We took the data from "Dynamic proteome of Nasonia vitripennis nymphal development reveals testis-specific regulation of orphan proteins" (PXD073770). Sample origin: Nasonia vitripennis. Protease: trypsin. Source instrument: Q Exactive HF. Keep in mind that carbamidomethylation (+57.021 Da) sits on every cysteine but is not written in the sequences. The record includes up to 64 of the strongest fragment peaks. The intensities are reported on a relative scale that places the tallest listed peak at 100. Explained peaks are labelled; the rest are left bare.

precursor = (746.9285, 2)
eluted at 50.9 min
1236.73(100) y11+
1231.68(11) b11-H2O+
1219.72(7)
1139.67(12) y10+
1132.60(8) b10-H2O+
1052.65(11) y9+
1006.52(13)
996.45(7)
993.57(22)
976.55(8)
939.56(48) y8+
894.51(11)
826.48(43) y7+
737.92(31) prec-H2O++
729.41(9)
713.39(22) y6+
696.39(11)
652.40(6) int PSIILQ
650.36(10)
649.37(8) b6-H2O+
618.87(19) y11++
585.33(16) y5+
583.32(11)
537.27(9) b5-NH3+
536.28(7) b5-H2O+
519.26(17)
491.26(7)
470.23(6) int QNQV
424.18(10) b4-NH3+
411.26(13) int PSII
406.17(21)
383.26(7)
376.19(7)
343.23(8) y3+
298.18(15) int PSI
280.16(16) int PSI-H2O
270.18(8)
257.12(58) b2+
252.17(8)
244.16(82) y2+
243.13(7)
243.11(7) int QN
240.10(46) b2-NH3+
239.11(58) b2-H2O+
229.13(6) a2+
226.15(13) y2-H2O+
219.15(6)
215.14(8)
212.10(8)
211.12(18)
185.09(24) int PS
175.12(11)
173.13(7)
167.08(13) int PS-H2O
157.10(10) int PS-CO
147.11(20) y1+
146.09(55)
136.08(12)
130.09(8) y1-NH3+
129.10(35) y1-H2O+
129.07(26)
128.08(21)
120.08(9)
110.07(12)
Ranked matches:
#1 QQPSIILQNQVPK (0.99)
Calculated monoisotopic mass: 1491.8409 Da
Intensity explained: 68%
Cleavages seen: 10 of 12
Observed mass: 1491.842 Da